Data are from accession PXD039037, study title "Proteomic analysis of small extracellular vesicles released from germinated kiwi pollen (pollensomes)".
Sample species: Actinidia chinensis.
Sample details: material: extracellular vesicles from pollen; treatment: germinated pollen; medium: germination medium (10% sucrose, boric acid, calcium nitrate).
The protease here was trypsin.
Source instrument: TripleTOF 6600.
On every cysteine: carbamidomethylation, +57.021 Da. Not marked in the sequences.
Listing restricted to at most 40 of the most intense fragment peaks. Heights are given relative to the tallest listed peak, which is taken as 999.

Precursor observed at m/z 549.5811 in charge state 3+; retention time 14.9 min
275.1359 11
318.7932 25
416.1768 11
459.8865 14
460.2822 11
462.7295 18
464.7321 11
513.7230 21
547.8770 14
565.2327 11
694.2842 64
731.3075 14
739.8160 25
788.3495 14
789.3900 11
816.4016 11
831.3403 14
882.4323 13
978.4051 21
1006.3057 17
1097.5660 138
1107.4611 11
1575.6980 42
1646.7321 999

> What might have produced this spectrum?
APNKEEFHEETCR (0.99)

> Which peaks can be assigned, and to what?
y4 at 565.2327, y5 at 694.2842, y6 at 831.3403, y6²⁺ at 416.1768, y7 at 978.4051, y8 at 1107.4611, y11²⁺ at 739.8160, y12 at 1575.6980, y12²⁺ at 788.3495, b7 at 816.4016, y11-NH3²⁺ at 731.3075, precursor at 1646.7321

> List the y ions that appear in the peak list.
y4, y5, y6, y7, y8, y11 and y12.

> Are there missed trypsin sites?
The count is 1, after K4.